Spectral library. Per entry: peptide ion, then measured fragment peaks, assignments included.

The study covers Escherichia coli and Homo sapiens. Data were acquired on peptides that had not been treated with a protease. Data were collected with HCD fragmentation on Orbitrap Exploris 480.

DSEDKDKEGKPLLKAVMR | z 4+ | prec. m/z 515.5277
110.071  63,
118.086  4,
120.081  14,
129.102  100,
130.050  7,
132.102  5,
136.076  36,
143.118  5,
166.086  7,
175.072  34 (a2),
175.119  8 (y1),
183.150  9,
184.073  7,
186.124  7,
187.072  4,
189.087  6,
203.066  15 (b2),
205.079  6,
211.144  7,
213.087  5,
217.082  5,
223.108  5,
226.120  6,
228.136  5,
229.118  4,
230.114  6,
235.119  10,
242.186  5,
302.684  7 (y5^2),
306.160  8 (y2),
310.141  5,
311.143  7,
314.097  4 (b3-H2O),
369.163  7,
384.238  5,
402.251  24,
405.228  16 (y3),
446.724  14,
454.268  4,
457.292  5,
457.618  5,
464.296  21 (y8^2),
471.271  4,
476.266  52 (y4),
476.580  4,
478.265  5,
486.771  15 (y17^4),
487.021  14 (y17^4 13C),
487.283  15,
489.277  5,
493.080  4,
495.336  5,
496.278  7,
496.486  10,
496.686  9,
497.236  4,
498.314  6,
506.243  20,
506.750  22,
507.267  6,
511.027  10 (precursor-H2O^4),
511.275  21 (precursor-NH3^4),
511.523  13 (precursor-NH3^4 13C),
538.323  7 (y14^3),
540.808  4,
542.334  5,
549.812  10,
552.298  4 (b15^3),
556.854  11 (y10^2),
567.277  6,
573.324  4,
576.666  16 (y15^3),
579.340  4,
594.409  8,
604.360  24 (y5),
613.357  4,
613.676  15,
614.012  19,
618.340  7,
619.681  21 (y16^3),
621.376  8 (y11^2),
625.369  8,
642.680  5,
648.695  10 (y17^3),
649.027  17 (y17^3 13C),
652.017  4,
652.363  5,
671.355  7,
671.834  5 (b12^2),
680.365  8,
681.425  4,
685.427  5 (y12^2),
699.302  8,
717.450  11 (y6),
727.405  5,
728.365  14 (b13^2),
742.932  6 (y13^2),
795.388  7,
892.441  30,
927.581  13 (y8)
Probability correct: 99%

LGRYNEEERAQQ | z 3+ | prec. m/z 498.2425
110.071  66,
120.081  12,
129.102  100,
130.050  37 (y1-NH3),
136.076  37 (Y immonium),
143.118  18 (a2),
147.076  39 (y1),
156.077  7,
159.113  23,
173.092  7,
173.129  10,
183.113  7,
187.108  6,
195.113  7,
200.140  7,
240.135  8,
241.081  17,
251.150  6,
258.108  11 (y2-NH3),
280.154  7,
327.215  9 (b3),
344.675  8,
353.188  10,
357.183  7,
367.186  10 (b6^2),
402.555  8,
409.200  6,
457.915  7,
482.263  7,
485.250  18 (y4-NH3),
490.283  8 (b4),
491.240  7 (GRYN internal),
494.007  7,
500.262  10,
502.274  18 (y4),
537.286  9,
548.045  8,
548.286  8,
556.306  8,
559.299  7,
560.283  8,
561.304  8,
566.966  10,
572.313  6,
573.326  8,
574.276  24 (b9^2),
576.314  26,
576.559  6,
586.298  9,
587.290  16 (b5-NH3),
594.819  19,
595.804  17,
596.291  16,
597.261  6,
601.293  7 (b10-NH3^2),
603.333  17,
603.819  11,
604.323  28 (b5),
607.337  7,
609.800  16 (b10^2),
610.296  17,
613.306  7 (y5-H2O),
614.290  33 (y5-NH3),
615.820  7,
618.309  14,
620.273  15,
631.314  47 (y5),
644.846  9,
645.348  14,
650.826  7,
651.326  9,
651.830  10,
658.844  31,
659.830  53,
664.814  9 (b11-H2O^2),
665.310  17 (b11-NH3^2),
672.801  16,
673.297  27,
673.823  74 (b11^2),
681.314  12 (y11-H2O^2),
681.806  53 (y11-NH3^2),
682.317  30,
690.318  54 (y11^2),
694.382  8,
708.380  7,
716.341  8 (b6-NH3),
725.329  8,
733.362  26 (b6),
735.384  8,
742.366  8,
743.335  23 (y6-NH3),
743.904  12,
744.361  11,
749.324  7,
760.360  27 (y6),
807.944  8,
808.431  8,
862.407  10 (b7),
863.432  6,
889.416  7 (y7)
Probability correct: 99%